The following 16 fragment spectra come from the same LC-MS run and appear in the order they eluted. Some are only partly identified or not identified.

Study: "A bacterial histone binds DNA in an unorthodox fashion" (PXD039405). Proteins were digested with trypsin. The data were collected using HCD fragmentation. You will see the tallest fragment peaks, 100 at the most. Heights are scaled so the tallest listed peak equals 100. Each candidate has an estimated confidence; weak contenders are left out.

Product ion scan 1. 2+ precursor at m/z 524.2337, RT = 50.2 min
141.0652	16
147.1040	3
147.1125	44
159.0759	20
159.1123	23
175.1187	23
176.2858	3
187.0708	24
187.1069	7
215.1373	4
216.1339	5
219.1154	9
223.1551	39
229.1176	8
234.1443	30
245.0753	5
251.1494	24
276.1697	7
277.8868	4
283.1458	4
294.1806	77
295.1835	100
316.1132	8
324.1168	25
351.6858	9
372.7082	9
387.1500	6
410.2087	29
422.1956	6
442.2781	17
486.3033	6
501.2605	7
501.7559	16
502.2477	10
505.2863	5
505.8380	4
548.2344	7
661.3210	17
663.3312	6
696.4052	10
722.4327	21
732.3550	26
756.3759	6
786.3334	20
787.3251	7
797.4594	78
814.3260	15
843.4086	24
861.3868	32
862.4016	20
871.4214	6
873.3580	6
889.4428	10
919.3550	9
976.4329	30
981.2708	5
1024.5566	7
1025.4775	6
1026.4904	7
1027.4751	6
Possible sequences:
1. ADEALYESK and a sodium ion in place of a proton (+21.982 Da), position not fixed by the fragments: fairly confident
Fragment annotation:
147.1125: y1
861.3868: y7
234.1443: y2
976.4329: y8
732.3550: y6
187.0708: b2
159.0759: a2
661.3210: y5
814.3260: b7
316.1132: b3
548.2344: y4
387.1500: b4
422.1956: y7-H2O++
216.1339: y2-H2O

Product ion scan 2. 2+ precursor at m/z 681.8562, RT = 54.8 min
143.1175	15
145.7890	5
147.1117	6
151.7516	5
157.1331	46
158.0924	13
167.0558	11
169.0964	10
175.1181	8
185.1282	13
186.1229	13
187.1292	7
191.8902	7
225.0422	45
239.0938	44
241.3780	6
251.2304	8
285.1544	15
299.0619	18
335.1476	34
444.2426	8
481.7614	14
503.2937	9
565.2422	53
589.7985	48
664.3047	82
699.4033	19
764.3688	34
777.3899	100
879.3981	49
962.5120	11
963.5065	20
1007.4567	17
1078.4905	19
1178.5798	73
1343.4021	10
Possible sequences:
1. AISEK(cam)LVTEC(cam)R: leaning
Fragment annotation:
777.3899: y6
664.3047: y5
1178.5798: y9
565.2422: y4
589.7985: y9++
157.1331: a2
335.1476: y2
699.4033: b6
285.1544: b5-NH3++
481.7614: y7++
185.1282: b2
158.0924: y1-NH3
962.5120: y7
175.1181: y1

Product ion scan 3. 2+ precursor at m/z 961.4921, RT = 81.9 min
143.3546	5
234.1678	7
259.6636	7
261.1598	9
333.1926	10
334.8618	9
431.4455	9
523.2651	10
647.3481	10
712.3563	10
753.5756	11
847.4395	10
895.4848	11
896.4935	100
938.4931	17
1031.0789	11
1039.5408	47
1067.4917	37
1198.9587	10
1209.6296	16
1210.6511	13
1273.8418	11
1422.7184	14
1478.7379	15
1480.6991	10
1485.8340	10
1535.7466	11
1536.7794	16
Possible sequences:
1. GVAGTGGPDGITGPHSNIWK selected as M+1: fairly confident
Protein: Uncharacterized protein (B9G79_15745, A0A1Z3NBU3)
Fragment annotation:
1039.5408: y9
938.4931: y8
1209.6296: y11
1478.7379: y14
1535.7466: y15
647.3481: y5
333.1926: y2

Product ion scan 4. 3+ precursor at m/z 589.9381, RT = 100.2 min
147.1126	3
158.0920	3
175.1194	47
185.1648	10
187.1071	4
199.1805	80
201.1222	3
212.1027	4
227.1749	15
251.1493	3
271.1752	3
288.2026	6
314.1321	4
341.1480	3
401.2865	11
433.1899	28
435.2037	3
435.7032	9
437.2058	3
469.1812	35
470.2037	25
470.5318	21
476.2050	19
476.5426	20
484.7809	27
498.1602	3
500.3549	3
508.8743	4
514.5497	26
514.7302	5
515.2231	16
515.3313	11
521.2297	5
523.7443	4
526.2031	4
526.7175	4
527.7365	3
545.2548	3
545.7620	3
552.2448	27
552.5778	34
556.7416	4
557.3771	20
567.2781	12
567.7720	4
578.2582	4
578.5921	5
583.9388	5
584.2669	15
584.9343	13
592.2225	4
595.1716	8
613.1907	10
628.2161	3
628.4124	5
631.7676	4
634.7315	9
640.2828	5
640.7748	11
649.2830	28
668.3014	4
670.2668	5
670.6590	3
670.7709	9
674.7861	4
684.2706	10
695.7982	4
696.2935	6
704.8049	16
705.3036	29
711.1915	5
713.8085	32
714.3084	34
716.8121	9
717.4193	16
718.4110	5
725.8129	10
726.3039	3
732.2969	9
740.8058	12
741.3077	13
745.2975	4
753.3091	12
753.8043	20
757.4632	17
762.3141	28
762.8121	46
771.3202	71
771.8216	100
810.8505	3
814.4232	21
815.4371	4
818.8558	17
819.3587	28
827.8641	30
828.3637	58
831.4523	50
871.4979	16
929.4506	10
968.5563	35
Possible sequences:
1. LLDEGQAGDNC(cam)GVLLR and a calcium ion in place of two protons (+37.947 Da), position not fixed by the fragments: fairly confident
Protein: Elongation factor Tu (tuf, Q6MJ00)
Fragment annotation:
771.8216: y14++ M+1
199.1805: a2
771.3202: y14++
828.3637: y15++ M+1
831.4523: y7
175.1194: y1
762.8121: y14-NH3++
552.5778: y15+++ M+1
714.3084: y13++ M+1
713.8085: y13++
827.8641: y15++
705.3036: y13-NH3++
649.2830: y12++
819.3587: y15-NH3++
762.3141: y14-H2O++
552.2448: y15+++
514.5497: y14+++
814.4232: y7-NH3
557.3771: y5
476.5426: y13+++ M+1
476.2050: y13+++
818.8558: y15-H2O++
704.8049: y13-H2O++
584.2669: precursor-NH3+++
227.1749: b2
640.7748: y12-NH3++
401.2865: y3
288.2026: y2
640.2828: y12-H2O++
583.9388: precursor-H2O+++
521.2297: y9++
556.7416: y10++
271.1752: y2-NH3
158.0920: y1-NH3
500.3549: y4

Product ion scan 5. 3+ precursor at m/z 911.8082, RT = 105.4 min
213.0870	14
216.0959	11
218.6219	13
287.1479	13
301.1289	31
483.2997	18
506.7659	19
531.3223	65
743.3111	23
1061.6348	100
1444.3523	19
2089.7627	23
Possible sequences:
1. YHQQ(deam)WQPDVLFIDPPGPKPEVLK selected as M+1: doubtful
2. YHQ(deam)QWQPDVLFIDPPGPKPEVLK selected as M+1: doubtful
3. YHQQWQ(deam)PDVLFIDPPGPKPEVLK selected as M+1: doubtful
Fragment annotation (first sequence):
1061.6348: y10
531.3223: y10++
301.1289: b2
213.0870: int PD

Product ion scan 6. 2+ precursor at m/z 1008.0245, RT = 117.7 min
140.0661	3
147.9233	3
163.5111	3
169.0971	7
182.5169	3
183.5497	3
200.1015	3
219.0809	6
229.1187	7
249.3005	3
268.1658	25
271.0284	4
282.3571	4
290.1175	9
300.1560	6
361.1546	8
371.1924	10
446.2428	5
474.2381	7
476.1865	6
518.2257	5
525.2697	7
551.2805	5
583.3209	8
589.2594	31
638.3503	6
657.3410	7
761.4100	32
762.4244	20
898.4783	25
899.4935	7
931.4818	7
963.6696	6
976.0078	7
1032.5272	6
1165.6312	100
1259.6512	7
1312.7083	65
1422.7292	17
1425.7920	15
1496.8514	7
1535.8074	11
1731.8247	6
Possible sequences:
1. DIAAM(ox)AIFPAVHPLTSTSR selected as M+1: confident
Protein: ATP synthase subunit beta (atpD, Q6MGM7)
Fragment annotation:
1165.6312: y11
1312.7083: y12
761.4100: y7
589.2594: b6
268.1658: int PAV
898.4783: y8
1425.7920: y13
371.1924: b4
290.1175: int AAM(ox)
361.1546: int AAM(ox)A
583.3209: y11++
1496.8514: y14
229.1187: b2
169.0971: int PA
525.2697: b6-CH4SO
300.1560: b3
638.3503: b7-CH4SO
219.0809: int AM(ox)
551.2805: y5
518.2257: b5

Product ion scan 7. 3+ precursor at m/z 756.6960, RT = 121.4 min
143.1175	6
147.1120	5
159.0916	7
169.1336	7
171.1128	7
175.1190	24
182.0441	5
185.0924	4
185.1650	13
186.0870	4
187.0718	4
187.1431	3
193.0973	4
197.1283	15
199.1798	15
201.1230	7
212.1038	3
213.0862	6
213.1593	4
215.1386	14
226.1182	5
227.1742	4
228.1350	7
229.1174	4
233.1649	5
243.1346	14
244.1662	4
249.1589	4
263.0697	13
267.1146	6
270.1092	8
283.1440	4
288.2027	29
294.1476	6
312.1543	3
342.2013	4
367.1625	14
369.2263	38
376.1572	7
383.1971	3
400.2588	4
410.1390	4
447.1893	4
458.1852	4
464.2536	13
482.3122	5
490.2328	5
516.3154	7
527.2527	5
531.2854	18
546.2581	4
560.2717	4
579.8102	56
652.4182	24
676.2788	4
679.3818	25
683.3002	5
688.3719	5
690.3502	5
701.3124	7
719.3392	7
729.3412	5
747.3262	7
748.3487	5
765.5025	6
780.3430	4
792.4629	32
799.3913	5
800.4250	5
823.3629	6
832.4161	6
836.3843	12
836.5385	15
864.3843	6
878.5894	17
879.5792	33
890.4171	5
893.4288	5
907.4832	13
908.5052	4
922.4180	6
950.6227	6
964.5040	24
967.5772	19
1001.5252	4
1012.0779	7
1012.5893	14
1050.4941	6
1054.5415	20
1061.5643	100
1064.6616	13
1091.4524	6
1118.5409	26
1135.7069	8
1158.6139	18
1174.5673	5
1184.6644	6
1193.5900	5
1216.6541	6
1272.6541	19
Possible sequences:
1. VATEGEGGYMGGPPGDLYVEIR selected as M+1: confident
Protein: Chaperone protein DnaJ (dnaJ, Q6MNG0)
Fragment annotation:
1061.5643: y9
579.8102: y10++
792.4629: y6
288.2027: y2
679.3818: y5
964.5040: y8
175.1190: y1
1272.6541: y12
531.2854: y9++
1158.6139: y10
367.1625: int PPGD
907.4832: y7
836.3843: a9
270.1092: int PGD
701.3124: b8
516.3154: y4
171.1128: b2
143.1175: a2
864.3843: b9
1091.4524: b12-H2O
683.3002: b8-H2O
546.2581: int PGDLY
342.2013: int VEI
244.1662: a3
383.1971: b4-H2O
212.1038: int GGP

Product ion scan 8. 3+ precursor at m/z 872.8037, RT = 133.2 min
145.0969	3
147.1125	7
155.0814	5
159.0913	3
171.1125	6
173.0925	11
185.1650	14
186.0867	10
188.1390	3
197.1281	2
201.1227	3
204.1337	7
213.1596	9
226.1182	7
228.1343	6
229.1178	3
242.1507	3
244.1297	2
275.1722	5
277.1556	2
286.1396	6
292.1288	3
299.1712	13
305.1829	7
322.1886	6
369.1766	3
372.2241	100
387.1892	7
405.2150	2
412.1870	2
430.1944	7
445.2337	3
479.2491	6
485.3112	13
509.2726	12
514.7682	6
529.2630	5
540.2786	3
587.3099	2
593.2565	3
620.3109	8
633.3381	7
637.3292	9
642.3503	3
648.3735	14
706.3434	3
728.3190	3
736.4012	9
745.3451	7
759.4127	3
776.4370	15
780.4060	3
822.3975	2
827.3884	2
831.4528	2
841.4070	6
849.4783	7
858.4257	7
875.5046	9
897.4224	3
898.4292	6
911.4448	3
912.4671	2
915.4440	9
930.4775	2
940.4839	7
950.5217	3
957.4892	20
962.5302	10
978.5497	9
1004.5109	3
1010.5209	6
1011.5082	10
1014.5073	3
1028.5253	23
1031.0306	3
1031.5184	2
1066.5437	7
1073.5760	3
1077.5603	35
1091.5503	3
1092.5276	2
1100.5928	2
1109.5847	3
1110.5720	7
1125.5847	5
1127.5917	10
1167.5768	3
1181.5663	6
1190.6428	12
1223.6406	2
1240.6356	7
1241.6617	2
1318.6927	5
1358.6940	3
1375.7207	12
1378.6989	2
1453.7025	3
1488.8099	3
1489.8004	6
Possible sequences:
1. IVDNSLSEVAVIGQIDSVQYLPGAK selected as M+1: confident
Protein: Lipoprotein (B9G79_11490, A0A1Z3N9L9)
Fragment annotation:
372.2241: y4
1077.5603: y10
1028.5253: b10
957.4892: b9
776.4370: y7
648.3735: y6
185.1650: a2
299.1712: int IGQ
485.3112: y5
1375.7207: y13
1190.6428: y11
962.5302: y9
186.0867: int GQ
1127.5917: b11
1011.5082: b10-NH3
213.1596: b2
875.5046: y8
736.4012: y14-NH3++
858.4257: b8
226.1182: int PGA
430.1944: int DNSL
387.1892: int SEVA
147.1125: y1
1110.5720: b11-NH3
1489.8004: y14 M+1
841.4070: b8-NH3
1010.5209: b10-H2O
171.1125: int VA
228.1343: int VQ
529.2630: b5
275.1722: y3
1318.6927: y12
155.0814: int PG
201.1227: y2-NH3
1109.5847: b11-H2O
229.1178: int EV
642.3503: b6
292.1288: int QY
242.1507: int QI
1488.8099: y14
1358.6940: y13-NH3
759.4127: y7-NH3
1223.6406: b12-NH3
405.2150: int QYL
587.3099: y11-NH3++
277.1556: int YL

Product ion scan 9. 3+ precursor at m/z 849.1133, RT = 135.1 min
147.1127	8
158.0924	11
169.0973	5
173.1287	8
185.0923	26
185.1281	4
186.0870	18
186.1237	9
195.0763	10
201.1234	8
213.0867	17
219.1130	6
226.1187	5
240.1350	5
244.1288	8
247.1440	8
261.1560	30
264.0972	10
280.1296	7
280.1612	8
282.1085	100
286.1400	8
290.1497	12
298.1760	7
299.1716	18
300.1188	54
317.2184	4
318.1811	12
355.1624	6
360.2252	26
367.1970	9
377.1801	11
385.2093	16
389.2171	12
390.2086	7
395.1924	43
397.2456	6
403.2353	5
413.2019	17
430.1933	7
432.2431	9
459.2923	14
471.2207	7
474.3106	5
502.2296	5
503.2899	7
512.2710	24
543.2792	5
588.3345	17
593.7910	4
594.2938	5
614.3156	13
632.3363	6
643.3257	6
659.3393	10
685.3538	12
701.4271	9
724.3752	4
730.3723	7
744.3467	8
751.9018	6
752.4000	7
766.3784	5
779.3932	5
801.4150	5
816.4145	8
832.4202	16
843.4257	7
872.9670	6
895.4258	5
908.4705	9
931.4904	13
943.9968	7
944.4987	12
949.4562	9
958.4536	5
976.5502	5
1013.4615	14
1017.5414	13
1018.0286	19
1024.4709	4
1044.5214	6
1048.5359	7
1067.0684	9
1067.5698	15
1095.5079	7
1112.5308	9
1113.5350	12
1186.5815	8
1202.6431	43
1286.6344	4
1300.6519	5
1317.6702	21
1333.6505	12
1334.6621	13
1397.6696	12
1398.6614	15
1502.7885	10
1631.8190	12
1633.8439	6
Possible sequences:
1. DPSIVFAAIEK(cam)DPEQFIEVVNK: fairly confident
Protein: Thiol:disulfide interchange protein (B9G79_14560, A0A1Z3NB67)
Fragment annotation:
282.1085: b3-H2O
300.1188: b3
395.1924: b4-H2O
1202.6431: y10
261.1560: y2
360.2252: y3
185.0923: a2
512.2710: b5
1317.6702: y11
413.2019: b4
213.0867: b2
588.3345: y5
385.2093: a4
1067.5698: y18++ M+1
459.2923: y4
1017.5414: y17++
318.1811: int VFA
944.4987: y16++ M+1
290.1497: int FAA
389.2171: int QFI
1631.8190: y13
195.0763: b2-H2O
1502.7885: y12
659.3393: b6
1067.0684: y18++
908.4705: y15++
701.4271: y6
201.1234: int SI
244.1288: y2-NH3
173.1287: int SI-CO
247.1440: int VF
147.1127: y1
816.4145: y13++
430.1933: int EK(cam)D
298.1760: int PSI
730.3723: b7
843.4257: precursor-NH3+++
752.4000: y12++ M+1
943.9968: y16++
219.1130: int FA
751.9018: y12++
872.9670: y14++
355.1624: int PEQ
397.2456: int PSIV
976.5502: y8
403.2353: int FAAI
543.2792: int IEK(cam)D
1300.6519: y11-NH3
502.2296: int PEQF
801.4150: b8
185.1281: int AI

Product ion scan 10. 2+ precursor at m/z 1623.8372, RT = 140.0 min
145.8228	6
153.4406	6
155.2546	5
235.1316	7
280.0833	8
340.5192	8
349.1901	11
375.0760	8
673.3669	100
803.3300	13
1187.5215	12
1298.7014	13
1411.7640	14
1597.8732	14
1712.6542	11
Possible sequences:
1. ETAEMTSASILQNTAVSVLAQANQLPQVAMK selected as M+2: tentative
Fragment annotation:
673.3669: y6
1411.7640: y13
1597.8732: y15
1298.7014: y12
803.3300: b8-H2O
349.1901: y3

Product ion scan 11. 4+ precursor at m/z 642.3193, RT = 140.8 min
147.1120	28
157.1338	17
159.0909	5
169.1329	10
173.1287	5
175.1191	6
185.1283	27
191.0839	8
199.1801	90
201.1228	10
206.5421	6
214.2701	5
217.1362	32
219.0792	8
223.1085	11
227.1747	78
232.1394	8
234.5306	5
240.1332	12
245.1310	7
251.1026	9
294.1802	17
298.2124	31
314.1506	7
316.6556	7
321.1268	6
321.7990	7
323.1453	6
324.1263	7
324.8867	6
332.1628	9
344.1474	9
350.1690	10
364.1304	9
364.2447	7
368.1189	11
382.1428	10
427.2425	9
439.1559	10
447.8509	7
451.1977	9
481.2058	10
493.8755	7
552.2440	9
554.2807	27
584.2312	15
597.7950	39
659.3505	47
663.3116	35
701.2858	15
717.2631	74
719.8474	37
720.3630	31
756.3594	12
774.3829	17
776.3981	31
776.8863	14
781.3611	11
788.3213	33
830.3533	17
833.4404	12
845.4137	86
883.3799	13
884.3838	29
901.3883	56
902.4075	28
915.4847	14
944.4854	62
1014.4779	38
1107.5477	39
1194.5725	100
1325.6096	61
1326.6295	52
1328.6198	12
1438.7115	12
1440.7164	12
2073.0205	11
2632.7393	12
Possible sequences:
1. EKNN(deam)DDIAIIIMSYVADHDIFK selected as M+1: tentative
2. EKN(deam)NDDIAIIIMSYVADHDIFK selected as M+1: tentative
Protein: Transcriptional regulator (B9G79_02165, A0A1Z3N4Q6)
Fragment annotation (first sequence):
1194.5725: y10
199.1801: int II-CO
845.4137: y7
227.1747: int II
717.2631: b6
944.4854: y8
1325.6096: y11
901.3883: b8
659.3505: y5
597.7950: y10++
1107.5477: y9
1014.4779: b9
719.8474: y12++
663.3116: y11++
217.1362: int IM-CO
776.3981: y13++
298.2124: int IAI
884.3838: b8-H2O M+1
147.1120: y1
554.2807: y9++
185.1283: int IA
157.1338: int IA-CO
830.3533: b7
294.1802: y2
774.3829: y6
584.2312: b5-H2O
883.3799: b8-H2O
1438.7115: y12
756.3594: y6-H2O
1440.7164: b13-H2O
240.1332: b2-H2O
368.1189: int DHD
223.1085: int SY-CO
481.2058: int DHDI
350.1690: int SYV
382.1428: int MSY
439.1559: int ADHD
332.1628: int IMS
251.1026: int SY
364.1304: int MSY-H2O
451.1977: b8++
344.1474: int DDI
219.0792: int MS
191.0839: int MS-CO
245.1310: int IM
314.1506: int IMS-H2O

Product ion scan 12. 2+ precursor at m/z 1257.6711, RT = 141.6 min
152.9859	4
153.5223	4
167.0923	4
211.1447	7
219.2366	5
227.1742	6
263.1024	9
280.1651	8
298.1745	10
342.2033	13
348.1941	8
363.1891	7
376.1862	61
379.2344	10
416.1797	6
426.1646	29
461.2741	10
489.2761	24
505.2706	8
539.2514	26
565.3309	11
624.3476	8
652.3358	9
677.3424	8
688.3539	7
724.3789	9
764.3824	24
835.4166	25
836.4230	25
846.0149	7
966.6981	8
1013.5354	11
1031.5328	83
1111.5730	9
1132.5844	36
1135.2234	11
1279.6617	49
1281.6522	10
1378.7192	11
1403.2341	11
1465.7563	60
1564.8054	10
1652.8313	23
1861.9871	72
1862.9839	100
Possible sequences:
1. FDILYPLSVSVFTPVASSQVTDK selected as M+1: fairly confident
Protein: TonB-dependent receptor (Bd1572, Q6MMQ4)
Fragment annotation:
1862.9839: y18 M+1
1031.5328: y10
1861.9871: y18
376.1862: b3
1465.7563: y14
1279.6617: y12
1132.5844: y11
836.4230: y8 M+1
835.4166: y8
764.3824: y7
489.2761: b4
342.2033: int DIL
1378.7192: y13
1013.5354: y10-H2O
461.2741: a4
298.1745: int PLS
1564.8054: y15
724.3789: y14-H2O++
263.1024: b2
652.3358: b5
280.1651: int PLS-H2O
677.3424: y6
348.1941: a3
363.1891: y3
211.1447: int PL
227.1742: int IL

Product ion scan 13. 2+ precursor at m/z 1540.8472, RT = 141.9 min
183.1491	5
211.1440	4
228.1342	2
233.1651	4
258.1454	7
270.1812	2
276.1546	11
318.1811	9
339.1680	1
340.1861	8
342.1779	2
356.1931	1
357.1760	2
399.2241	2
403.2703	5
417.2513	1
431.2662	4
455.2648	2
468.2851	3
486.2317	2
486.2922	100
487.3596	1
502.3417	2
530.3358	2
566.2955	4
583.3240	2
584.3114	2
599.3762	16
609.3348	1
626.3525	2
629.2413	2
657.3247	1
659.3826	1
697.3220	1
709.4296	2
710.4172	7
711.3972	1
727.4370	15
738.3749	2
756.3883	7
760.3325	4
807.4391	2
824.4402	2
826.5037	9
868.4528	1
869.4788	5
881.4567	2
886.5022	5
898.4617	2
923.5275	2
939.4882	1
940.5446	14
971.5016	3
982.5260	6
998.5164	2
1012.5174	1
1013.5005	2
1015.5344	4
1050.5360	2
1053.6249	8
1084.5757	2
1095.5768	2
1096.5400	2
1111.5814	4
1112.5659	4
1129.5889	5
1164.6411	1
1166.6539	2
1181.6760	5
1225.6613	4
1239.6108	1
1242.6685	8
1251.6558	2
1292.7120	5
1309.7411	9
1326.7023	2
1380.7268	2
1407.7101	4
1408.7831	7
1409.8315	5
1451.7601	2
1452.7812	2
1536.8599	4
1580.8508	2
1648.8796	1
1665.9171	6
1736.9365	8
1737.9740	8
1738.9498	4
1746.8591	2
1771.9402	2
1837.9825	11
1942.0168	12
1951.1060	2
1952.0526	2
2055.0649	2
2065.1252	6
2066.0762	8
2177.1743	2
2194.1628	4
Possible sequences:
1. FIGLVENLENLTAEQVQQLNVQIPIEK selected as M+1: fairly confident
Protein: 2-methylcitrate dehydratase (B9G79_06770, A0A1Z3N741)
Fragment annotation:
486.2922: y4
599.3762: y5
727.4370: y6
940.5446: y8
1837.9825: y16
276.1546: y2
1309.7411: y11
826.5037: y7
318.1811: b3
1736.9365: y15
340.1861: int PIE
1053.6249: y9
1242.6685: b11
756.3883: b7-NH3
258.1454: y2-H2O
710.4172: y6-NH3
1665.9171: y14
2065.1252: y18
886.5022: b8
1129.5889: b10
869.4788: b8-NH3
1181.6760: y10
403.2703: a4
183.1491: int IP-CO
1292.7120: y11-NH3
1536.8599: y13
211.1440: int IP
1111.5814: b10-H2O
1225.6613: b11-NH3
431.2662: b4
233.1651: a2
1015.5344: b9
1112.5659: b10-NH3
2194.1628: y19
468.2851: y4-H2O
228.1342: int NL
1326.7023: b12-NH3
270.1812: int GLV
998.5164: b9-NH3
342.1779: int NVQ
923.5275: y8-NH3
2177.1743: y19-NH3
530.3358: b5
1951.1060: y17
502.3417: a5
709.4296: y6-H2O
399.2241: int GLVE
357.1760: int ENL
1648.8796: y14-NH3
659.3826: b6
1164.6411: y10-NH3
356.1931: int QVQ
339.1680: int ENL-H2O

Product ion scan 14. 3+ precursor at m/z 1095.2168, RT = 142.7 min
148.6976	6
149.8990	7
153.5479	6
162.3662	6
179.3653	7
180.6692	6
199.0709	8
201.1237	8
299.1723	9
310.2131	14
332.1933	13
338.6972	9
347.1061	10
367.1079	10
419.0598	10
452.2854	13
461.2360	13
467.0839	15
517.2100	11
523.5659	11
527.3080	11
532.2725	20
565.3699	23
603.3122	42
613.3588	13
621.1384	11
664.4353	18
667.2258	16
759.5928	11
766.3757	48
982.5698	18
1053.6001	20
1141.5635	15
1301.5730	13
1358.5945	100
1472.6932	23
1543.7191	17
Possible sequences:
1. IPVIAAVNGFALGGGC(cam)ELALGC(cam)DFIYAAENAK selected as M+2: fairly confident
Fragment annotation:
1358.5945: y12
766.3757: y7
603.3122: y6
565.3699: b6
532.2725: y5
1053.6001: b11
664.4353: b7
982.5698: b10
1141.5635: y10
310.2131: b3
452.2854: int PVIAA
1301.5730: y11
461.2360: y4
332.1933: y3
299.1723: int ALGG
201.1237: y2-NH3

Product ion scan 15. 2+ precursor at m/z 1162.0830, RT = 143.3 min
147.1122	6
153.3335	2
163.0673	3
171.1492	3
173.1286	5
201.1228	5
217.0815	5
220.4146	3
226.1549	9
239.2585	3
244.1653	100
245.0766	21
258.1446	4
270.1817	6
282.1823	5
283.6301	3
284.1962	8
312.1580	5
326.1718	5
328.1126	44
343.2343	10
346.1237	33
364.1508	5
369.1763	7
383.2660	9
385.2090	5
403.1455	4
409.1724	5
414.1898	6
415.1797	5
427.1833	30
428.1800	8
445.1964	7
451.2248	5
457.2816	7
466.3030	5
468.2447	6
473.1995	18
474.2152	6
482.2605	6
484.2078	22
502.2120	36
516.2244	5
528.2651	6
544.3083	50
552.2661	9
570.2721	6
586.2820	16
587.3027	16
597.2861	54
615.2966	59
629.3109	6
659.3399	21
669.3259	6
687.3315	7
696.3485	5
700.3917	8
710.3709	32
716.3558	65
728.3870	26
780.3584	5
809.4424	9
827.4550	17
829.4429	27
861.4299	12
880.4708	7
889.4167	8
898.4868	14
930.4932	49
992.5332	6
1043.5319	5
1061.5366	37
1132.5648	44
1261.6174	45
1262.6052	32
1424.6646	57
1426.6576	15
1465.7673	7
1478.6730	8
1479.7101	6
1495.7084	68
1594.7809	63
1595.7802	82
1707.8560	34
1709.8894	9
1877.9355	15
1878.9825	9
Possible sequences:
1. DETVGLIVAYEAMTLGDSNVPK selected as M+1: confident
Protein: Uncharacterized protein (Bd0498, Q6MQH0)
Fragment annotation:
244.1653: y2
1595.7802: y15 M+1
1495.7084: y14
716.3558: y7
1594.7809: y15
615.2966: b6
1424.6646: y13
597.2861: b6-H2O
544.3083: y5
930.4932: y9
1261.6174: b12
328.1126: b3-H2O
1132.5648: y11
1061.5366: b10
502.2120: b5
1707.8560: y16
346.1237: b3
710.3709: b7-H2O
427.1833: b4-H2O
829.4429: y8
728.3870: b7
484.2078: b5-H2O
245.0766: b2
659.3399: y6
827.4550: b8
587.3027: a6
1877.9355: y18
898.4868: b9
343.2343: y3
226.1549: y2-H2O
809.4424: b8-H2O
383.2660: int VGLI
284.1962: int GLI
1478.6730: y14-NH3
700.3917: a7
457.2816: y4
445.1964: b4
880.4708: b9-H2O
147.1122: y1
474.2152: a5
270.1817: int VGL
1043.5319: b10-H2O
217.0815: a2
364.1508: int AYE
201.1228: int TV
173.1286: int TV-CO
258.1446: int TVG

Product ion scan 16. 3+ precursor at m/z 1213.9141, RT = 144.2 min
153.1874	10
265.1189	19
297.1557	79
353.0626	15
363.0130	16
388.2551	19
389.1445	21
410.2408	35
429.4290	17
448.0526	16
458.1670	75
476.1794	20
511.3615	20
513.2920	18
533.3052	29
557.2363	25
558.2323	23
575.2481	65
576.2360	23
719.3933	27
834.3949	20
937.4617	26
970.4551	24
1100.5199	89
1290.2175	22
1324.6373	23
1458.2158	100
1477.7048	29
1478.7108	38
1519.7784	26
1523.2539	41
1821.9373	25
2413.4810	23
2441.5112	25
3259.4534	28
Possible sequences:
1. EYNSVMPAQILSDEDAANVLTYIYSMWGNSKK selected as M+2: tentative
Fragment annotation:
1100.5199: y9
297.1557: int PAQ
575.2481: b5-H2O
1523.2539: y27++
1478.7108: y12 M+1
410.2408: int PAQI
533.3052: y5
1477.7048: y12
3259.4534: b29-NH3
719.3933: y6
937.4617: y8
576.2360: b5-NH3
389.1445: b3-H2O
476.1794: b4-H2O
265.1189: a2